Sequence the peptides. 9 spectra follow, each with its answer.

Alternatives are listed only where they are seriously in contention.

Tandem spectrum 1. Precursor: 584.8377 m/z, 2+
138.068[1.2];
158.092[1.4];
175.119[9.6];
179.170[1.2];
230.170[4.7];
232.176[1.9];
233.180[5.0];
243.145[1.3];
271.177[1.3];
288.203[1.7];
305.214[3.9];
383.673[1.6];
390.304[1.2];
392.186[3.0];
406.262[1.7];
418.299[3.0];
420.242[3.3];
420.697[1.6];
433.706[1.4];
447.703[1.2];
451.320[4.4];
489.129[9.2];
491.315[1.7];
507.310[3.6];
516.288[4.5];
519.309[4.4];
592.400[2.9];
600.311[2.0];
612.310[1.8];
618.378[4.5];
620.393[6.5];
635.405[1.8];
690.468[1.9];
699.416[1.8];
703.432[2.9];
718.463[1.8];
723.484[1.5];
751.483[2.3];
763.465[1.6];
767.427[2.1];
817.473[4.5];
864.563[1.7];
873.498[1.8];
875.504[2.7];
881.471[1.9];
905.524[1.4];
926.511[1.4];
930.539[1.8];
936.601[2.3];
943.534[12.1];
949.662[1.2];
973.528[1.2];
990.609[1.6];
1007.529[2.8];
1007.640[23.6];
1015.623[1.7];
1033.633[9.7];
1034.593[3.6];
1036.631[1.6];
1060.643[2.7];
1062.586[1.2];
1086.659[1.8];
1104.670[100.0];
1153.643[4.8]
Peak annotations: 175.12 y1, 288.20 y2, 406.26 b1, 507.31 b2, 620.39 b3, 767.43 b4, 881.47 b5, 158.09 y1-NH3, 271.18 y2-NH3, 699.42 y6-CH4SO, 703.43 b4-CH4SO, 817.47 b5-CH4SO, 592.40 a3, 305.21 cleaved tag
Proposed sequence: (tmtpro)-TTLM(ox)NIR - 90%
PTMs: a TMTpro tag on the N-terminus and oxidation on M4
Monoisotopic mass: 1167.6606 Da
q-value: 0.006
Observed mass: 1167.661 Da

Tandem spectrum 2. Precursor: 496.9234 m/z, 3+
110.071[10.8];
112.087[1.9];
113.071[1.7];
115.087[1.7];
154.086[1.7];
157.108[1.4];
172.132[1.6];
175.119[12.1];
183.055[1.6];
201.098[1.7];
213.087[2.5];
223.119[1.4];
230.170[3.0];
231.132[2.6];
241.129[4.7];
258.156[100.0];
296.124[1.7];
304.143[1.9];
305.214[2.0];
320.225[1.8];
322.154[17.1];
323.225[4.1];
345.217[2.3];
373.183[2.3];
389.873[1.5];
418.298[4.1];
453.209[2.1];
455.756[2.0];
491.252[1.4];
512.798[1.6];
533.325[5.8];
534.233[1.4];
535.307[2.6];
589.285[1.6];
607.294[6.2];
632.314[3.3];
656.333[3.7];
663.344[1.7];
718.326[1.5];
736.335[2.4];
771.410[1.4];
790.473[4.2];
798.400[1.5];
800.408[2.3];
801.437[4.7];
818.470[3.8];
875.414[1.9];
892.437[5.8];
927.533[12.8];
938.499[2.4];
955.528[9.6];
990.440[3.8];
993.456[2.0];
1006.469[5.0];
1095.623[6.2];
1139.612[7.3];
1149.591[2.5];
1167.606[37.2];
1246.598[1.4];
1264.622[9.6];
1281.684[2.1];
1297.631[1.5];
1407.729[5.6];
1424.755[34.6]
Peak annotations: 175.12 y1, 322.15 y2, 534.23 y4, 418.30 b1, 533.33 b2, 345.22 b3++, 818.47 b4, 955.53 b5, 1167.61 b7, 157.11 y1-H2O, 258.16 y2-CH4SO, 304.14 y2-H2O, 373.18 y3-CH4SO, 607.29 y5-CH4SO, 736.34 y6-CH4SO, 892.44 y7-CH4SO, 801.44 b4-NH3, 938.50 b5-NH3, 1149.59 b7-H2O, 790.47 a4, 927.53 a5, 1139.61 a7, 491.25 precursor-NH3+++, 110.07 immonium H, 112.09 immonium R-NH3, 305.21 cleaved tag
Proposed sequence: (tmtpro)-IDREHPDM(ox)R - 99%
PTMs: a TMTpro tag on the N-terminus and oxidation on M8
Monoisotopic mass: 1487.7476 Da
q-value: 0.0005
Observed mass: 1487.748 Da

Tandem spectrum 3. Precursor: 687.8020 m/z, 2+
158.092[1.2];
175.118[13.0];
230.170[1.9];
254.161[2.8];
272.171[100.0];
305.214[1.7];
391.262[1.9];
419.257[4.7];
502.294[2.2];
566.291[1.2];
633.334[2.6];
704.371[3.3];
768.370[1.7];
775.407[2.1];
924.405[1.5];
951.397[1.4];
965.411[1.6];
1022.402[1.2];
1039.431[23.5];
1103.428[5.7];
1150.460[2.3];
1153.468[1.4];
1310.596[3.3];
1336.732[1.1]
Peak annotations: 175.12 y1, 272.17 y2, 419.26 b1, 566.29 b2, 768.37 b4, 1103.43 b7, 158.09 y1-NH3, 254.16 y2-H2O, 502.29 b2-CH4SO, 633.33 b3-CH4SO, 704.37 b4-CH4SO, 775.41 b5-CH4SO, 924.41 b6-CH4SO, 1039.43 b7-CH4SO, 391.26 a1, 305.21 cleaved tag
Proposed sequence: [+304.2071]-NM[+15.9949]MAAC[+45.9877]DPR - 85%
Observed mass: 1373.589 Da

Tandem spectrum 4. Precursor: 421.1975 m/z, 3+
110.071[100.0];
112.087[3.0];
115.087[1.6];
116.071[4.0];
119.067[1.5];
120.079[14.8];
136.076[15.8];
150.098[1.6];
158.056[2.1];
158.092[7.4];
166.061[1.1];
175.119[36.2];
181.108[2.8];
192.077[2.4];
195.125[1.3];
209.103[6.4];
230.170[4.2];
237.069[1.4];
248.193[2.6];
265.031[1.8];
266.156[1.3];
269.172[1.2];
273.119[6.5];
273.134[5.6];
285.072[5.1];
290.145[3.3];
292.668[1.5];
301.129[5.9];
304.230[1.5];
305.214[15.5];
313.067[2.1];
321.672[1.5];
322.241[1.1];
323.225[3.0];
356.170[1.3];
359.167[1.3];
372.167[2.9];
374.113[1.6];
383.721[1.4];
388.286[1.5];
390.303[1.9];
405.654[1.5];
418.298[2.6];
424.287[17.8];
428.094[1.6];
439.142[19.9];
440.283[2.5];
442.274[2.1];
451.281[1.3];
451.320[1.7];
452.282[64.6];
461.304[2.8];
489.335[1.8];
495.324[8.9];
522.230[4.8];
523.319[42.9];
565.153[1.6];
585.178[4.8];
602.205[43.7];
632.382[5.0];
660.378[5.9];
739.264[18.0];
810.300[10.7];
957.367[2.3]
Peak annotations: 175.12 y1, 290.15 y2, 439.14 y3, 602.21 y4, 739.26 y5, 810.30 y6, 405.65 y6++, 452.28 b1, 523.32 b2, 660.38 b3, 158.09 y1-NH3, 273.12 y2-NH3, 585.18 y4-NH3, 424.29 a1, 495.32 a2, 632.38 a3, 181.11 int(AH-CO), 209.10 int(AH), 265.03 int(C[+45.9877]D), 273.13 int(HY-CO), 285.07 int(YC[+45.9877]-CO), 301.13 int(HY), 313.07 int(YC[+45.9877]), 372.17 int(AHY), 428.09 int(YC[+45.9877]D), 565.15 int(HYC[+45.9877]D), 110.07 immonium H, 112.09 immonium R-NH3, 120.08 immonium F, 136.08 immonium Y, 305.21 cleaved tag
Proposed sequence: [+304.2071]-FAHYC[+45.9877]DR - 90%
Observed mass: 1260.571 Da

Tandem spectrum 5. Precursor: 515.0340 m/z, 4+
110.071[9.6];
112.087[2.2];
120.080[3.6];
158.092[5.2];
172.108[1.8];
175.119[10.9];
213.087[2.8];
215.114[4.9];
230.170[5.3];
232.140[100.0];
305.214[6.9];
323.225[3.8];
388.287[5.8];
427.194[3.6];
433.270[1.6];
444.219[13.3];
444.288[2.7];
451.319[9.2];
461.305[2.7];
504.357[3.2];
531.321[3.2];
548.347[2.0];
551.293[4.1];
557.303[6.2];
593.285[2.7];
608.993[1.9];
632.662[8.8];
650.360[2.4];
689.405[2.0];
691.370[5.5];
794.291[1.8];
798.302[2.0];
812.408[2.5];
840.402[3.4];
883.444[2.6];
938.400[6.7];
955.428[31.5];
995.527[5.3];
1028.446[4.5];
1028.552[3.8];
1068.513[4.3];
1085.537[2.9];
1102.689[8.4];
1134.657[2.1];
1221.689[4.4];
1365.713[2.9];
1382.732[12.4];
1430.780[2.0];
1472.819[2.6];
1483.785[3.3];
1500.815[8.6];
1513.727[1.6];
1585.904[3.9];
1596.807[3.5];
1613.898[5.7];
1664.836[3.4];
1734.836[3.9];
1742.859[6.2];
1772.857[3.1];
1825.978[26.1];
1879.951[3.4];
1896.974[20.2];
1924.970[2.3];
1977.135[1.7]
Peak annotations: 175.12 y1, 232.14 y2, 444.22 y4, 557.30 y5, 1102.69 y7, 1596.81 y11, 840.40 b4, 955.43 b5, 1068.51 b6, 1500.82 b7, 1613.90 b8, 1825.98 b10, 158.09 y1-NH3, 215.11 y2-NH3, 427.19 y4-NH3, 1430.78 y10-NH3, 593.29 b2-NH3, 938.40 b5-NH3, 1483.79 b7-NH3, 812.41 a4, 1472.82 a7, 1585.90 a8, 213.09 int(PD), 112.09 immonium R-NH3, 305.21 cleaved tag
Proposed sequence: [+304.2071]-RC[+45.9877]TEDIK[+304.2071]LPDGR - 90%
Observed mass: 2056.107 Da

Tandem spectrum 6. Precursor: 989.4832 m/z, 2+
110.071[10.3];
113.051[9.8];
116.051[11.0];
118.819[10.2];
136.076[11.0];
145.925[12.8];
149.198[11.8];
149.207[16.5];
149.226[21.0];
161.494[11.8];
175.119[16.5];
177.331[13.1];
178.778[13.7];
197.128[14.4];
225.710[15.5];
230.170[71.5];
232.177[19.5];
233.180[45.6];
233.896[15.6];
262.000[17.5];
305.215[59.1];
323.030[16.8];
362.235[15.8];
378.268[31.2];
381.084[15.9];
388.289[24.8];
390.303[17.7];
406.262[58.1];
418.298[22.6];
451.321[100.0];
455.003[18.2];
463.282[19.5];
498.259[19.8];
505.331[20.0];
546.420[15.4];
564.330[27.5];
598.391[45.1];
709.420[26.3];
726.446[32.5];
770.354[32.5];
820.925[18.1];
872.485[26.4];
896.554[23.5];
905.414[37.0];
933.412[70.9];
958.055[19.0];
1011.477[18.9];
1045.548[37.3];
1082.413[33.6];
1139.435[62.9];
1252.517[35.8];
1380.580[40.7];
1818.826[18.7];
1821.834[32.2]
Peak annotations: 451.32 y1, 598.39 y2, 726.45 y3, 896.55 y5, 1045.55 y6, 406.26 b1, 463.28 b2, 564.33 b3, 770.35 b5, 933.41 b6, 1082.41 b7, 1139.44 b8, 1252.52 b9, 1380.58 b10, 709.42 y3-NH3, 378.27 a1, 905.41 a6, 136.08 immonium Y, 305.22 cleaved tag
Proposed sequence: [+304.2071]-TGTC[+45.9877]GYC[+45.9877]GLQFK[+304.2071] - 90%
Observed mass: 1976.952 Da

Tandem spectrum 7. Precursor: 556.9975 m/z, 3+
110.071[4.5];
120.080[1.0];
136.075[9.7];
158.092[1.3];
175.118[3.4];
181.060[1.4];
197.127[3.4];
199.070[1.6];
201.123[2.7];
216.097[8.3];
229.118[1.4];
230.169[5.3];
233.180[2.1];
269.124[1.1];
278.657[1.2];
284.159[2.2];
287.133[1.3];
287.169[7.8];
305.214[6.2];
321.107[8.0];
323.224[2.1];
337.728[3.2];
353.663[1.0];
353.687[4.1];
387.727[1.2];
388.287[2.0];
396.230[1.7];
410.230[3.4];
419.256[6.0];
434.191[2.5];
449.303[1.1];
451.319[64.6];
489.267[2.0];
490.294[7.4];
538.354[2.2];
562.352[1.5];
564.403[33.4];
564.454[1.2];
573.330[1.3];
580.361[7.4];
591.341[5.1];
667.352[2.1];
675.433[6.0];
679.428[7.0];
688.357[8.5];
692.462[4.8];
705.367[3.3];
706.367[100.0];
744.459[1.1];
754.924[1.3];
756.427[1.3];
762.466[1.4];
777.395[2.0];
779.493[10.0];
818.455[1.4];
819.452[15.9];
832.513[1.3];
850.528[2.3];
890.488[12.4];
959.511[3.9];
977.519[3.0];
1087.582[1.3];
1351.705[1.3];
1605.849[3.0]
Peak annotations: 451.32 y1, 564.40 y2, 692.46 y3, 779.49 y4, 850.53 y5, 419.26 b1, 490.29 b2, 591.34 b3, 706.37 b4, 819.45 b5, 890.49 b6, 977.52 b7, 675.43 y3-NH3, 762.47 y4-NH3, 832.51 y5-H2O, 573.33 b3-H2O, 688.36 b4-H2O, 959.51 b7-H2O, 201.12 int(DI-CO), 216.10 int(SQ), 229.12 int(DI), 269.12 int(ASQ-H2O), 287.13 int(ASQ), 305.21 cleaved tag
Proposed sequence: (tmtpro)-NATDIASQIK(tmtpro) - 99%
PTMs: a TMTpro tag on the N-terminus and a TMTpro tag on K10
Monoisotopic mass: 1667.9703 Da
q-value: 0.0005
Observed mass: 1667.971 Da

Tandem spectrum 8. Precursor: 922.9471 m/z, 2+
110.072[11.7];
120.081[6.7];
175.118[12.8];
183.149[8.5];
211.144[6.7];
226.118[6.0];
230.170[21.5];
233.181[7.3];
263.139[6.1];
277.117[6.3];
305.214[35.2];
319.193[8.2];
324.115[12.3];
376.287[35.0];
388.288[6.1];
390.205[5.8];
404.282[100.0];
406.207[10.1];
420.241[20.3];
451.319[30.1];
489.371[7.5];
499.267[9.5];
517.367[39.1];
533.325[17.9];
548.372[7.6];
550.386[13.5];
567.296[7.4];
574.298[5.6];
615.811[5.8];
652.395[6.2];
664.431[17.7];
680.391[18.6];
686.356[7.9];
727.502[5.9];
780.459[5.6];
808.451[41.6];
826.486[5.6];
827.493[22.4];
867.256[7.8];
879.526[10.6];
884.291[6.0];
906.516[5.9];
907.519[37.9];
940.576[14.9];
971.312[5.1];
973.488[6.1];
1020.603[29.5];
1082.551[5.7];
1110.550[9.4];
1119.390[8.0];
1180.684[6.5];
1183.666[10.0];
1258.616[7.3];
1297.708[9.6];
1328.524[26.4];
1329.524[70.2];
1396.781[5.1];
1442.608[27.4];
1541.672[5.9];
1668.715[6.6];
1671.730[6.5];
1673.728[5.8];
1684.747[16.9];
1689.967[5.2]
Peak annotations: 175.12 y1, 324.12 y2, 884.29 y7, 971.31 y8, 1328.52 y11, 404.28 b1, 517.37 b2, 727.50 b4, 867.26 y7-NH3, 376.29 a1, 489.37 a2, 120.08 immonium F, 305.21 cleaved tag
Proposed sequence: [+304.2071]-VIPLFSPQC[+45.9877]GEC[+45.9877]R - 90%
Observed mass: 1843.880 Da

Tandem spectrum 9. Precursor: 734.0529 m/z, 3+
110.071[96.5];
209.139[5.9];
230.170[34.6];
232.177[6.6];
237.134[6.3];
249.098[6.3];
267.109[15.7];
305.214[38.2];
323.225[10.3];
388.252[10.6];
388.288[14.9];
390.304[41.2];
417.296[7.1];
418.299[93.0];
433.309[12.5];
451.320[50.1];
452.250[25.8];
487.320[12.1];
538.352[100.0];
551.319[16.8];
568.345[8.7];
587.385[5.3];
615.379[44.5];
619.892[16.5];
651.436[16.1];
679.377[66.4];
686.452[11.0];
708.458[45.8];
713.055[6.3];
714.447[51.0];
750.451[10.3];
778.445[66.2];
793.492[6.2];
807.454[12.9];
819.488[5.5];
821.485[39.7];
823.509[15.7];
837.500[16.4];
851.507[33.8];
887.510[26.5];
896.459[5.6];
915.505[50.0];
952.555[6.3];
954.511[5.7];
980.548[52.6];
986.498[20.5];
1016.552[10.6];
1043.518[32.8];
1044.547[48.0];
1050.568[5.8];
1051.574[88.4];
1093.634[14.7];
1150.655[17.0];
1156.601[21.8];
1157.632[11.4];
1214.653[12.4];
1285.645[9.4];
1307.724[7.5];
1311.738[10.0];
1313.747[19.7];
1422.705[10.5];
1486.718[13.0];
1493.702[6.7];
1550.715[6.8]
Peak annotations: 451.32 y1, 538.35 y2, 651.44 y3, 708.46 y4, 837.50 y5, 986.50 y6, 1043.52 y7, 1156.60 y8, 1285.65 y9, 1422.71 y10, 452.25 b1, 551.32 b2, 679.38 b3, 778.45 b4, 915.51 b5, 1044.55 b6, 1157.63 b7, 1214.65 b8, 433.31 y1-H2O, 819.49 y5-H2O, 487.32 b2-CH4SO, 615.38 b3-CH4SO, 714.45 b4-CH4SO, 851.51 b5-CH4SO, 980.55 b6-CH4SO, 1093.63 b7-CH4SO, 1150.66 b8-CH4SO, 750.45 a4, 887.51 a5, 1016.55 a6, 209.14 int(VH-CO), 237.13 int(VH), 249.10 int(HE-H2O), 267.11 int(HE), 110.07 immonium H, 305.21 cleaved tag
Proposed sequence: [+304.2071]-M[+15.9949]VQVHELGC[+45.9877]EGISK[+304.2071] - 90%
Observed mass: 2199.137 Da

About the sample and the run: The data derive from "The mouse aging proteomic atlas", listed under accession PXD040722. organism=Mus musculus. Enzyme: trypsin. Data were collected on Orbitrap Fusion Lumos.